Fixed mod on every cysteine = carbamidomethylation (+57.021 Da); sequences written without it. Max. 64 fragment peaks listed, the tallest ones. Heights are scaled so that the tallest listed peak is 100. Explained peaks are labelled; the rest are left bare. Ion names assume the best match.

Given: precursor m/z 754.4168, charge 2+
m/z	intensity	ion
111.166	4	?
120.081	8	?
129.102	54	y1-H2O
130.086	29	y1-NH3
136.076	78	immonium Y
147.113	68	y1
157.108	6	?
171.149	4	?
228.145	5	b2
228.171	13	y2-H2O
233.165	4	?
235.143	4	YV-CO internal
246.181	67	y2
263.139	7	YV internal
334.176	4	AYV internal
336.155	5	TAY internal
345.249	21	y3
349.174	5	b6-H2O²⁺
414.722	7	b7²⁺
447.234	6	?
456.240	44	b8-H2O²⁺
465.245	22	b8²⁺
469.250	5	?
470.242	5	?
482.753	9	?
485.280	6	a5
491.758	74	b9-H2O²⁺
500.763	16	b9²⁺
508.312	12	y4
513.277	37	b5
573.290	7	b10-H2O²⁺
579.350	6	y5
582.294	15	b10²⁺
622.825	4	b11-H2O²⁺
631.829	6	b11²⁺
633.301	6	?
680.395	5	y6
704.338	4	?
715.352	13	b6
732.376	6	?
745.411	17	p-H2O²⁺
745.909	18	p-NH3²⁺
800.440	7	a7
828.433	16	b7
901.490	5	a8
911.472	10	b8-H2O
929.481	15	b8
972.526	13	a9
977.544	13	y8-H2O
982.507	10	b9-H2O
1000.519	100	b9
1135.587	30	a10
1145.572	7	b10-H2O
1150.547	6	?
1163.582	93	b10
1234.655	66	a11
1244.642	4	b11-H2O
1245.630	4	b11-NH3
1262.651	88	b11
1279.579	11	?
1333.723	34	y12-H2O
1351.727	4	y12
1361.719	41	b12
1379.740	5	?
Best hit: RAPSTW(ox)LTAYVVK - highly likely, 90%
Modifications: oxidation on W6
Formula: C70H110N18O19
Calculated mass: 1506.8195 Da
Backbone bonds with an ion: 10 of 12
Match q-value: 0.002

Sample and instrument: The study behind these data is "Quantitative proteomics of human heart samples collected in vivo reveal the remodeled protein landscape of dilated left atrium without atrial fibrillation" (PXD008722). The sample was prepared from Homo sapiens. Sample details: material: right atrium biopsy; clinical group: mitral valve regurgitation; fraction: 6. Enzyme: trypsin. Setup: Q Exactive, HCD.